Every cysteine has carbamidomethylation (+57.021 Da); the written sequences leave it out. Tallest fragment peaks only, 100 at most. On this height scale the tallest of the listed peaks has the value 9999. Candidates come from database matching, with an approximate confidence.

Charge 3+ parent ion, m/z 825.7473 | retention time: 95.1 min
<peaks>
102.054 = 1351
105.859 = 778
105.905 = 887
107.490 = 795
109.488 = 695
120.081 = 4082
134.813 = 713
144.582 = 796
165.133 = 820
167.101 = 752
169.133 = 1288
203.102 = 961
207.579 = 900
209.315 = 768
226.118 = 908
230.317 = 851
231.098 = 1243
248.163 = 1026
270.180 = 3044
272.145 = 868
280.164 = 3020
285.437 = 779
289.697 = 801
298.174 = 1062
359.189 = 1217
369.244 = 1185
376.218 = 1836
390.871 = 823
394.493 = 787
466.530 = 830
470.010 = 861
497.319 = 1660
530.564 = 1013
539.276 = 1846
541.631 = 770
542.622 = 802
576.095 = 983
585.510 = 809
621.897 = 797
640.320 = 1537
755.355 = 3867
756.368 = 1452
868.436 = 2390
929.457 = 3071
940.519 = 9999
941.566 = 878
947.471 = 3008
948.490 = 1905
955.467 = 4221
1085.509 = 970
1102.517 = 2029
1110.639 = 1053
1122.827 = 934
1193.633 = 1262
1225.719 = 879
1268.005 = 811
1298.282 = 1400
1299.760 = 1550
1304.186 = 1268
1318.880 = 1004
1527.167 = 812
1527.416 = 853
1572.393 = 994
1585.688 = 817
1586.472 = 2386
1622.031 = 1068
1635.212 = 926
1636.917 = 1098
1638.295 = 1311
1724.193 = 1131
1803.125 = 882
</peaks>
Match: VGLVQFSDTPVTEFSLDTYQTK (fairly confident, 90%)
Modified residues: none
Calculated monoisotopic mass: 2474.2217 Da
Error: -0.7 ppm
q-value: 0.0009
Annotated peaks: y2 = 248.163; y3 = 376.218; y4 = 539.276; y5 = 640.320; y6 = 755.355; y7 = 868.436; y8 = 955.467; y9 = 1102.517; b3 = 270.180; b4 = 369.244; b9 = 947.471; y3-NH3 = 359.189; y9-NH3 = 1085.509; y13-NH3(2+) = 756.368; b9-H2O = 929.457; int(TPV-H2O) = 280.164; int(TPV) = 298.174; imm. E = 102.054; imm. F = 120.081

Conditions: Digestion was done with trypsin. Which instrument? LTQ Orbitrap Velos.